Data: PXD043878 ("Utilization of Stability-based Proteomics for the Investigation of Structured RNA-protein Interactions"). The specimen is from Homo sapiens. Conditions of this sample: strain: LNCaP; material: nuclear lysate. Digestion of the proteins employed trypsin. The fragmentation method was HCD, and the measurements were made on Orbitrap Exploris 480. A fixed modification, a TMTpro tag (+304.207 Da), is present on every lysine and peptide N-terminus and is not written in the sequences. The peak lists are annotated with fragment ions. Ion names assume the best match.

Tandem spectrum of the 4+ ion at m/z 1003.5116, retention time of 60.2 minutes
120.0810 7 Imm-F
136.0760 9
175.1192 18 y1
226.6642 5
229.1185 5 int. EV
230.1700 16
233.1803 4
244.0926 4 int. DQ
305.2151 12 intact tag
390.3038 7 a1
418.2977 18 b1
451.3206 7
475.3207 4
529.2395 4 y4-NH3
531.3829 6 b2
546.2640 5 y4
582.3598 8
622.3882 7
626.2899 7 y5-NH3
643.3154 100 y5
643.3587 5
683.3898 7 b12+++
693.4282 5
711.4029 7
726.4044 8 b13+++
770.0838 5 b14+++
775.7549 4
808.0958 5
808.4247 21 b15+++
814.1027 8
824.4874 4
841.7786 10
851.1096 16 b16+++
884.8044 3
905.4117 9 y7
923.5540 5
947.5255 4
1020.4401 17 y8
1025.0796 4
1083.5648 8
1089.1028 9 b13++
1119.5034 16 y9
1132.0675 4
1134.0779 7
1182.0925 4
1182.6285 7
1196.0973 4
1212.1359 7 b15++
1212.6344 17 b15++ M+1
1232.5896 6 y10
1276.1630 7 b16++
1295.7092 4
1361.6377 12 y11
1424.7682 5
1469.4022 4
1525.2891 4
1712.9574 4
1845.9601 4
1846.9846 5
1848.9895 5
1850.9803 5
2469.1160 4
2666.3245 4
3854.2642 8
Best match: LLPERKEVEETDEMDQVELVDFDPNQER
Reliability: very high
Modifications: only the fixed ones | Molecular formula: C160[13C]14H278N40[15N]4O61S | Calculated mass: 4010.0076 Da | Precursor mass error: +2.4 ppm | Explained intensity: 62% | Species: Homo sapiens | Order not fixed by the main ion series: P3-D12, F22-D23, N25-E27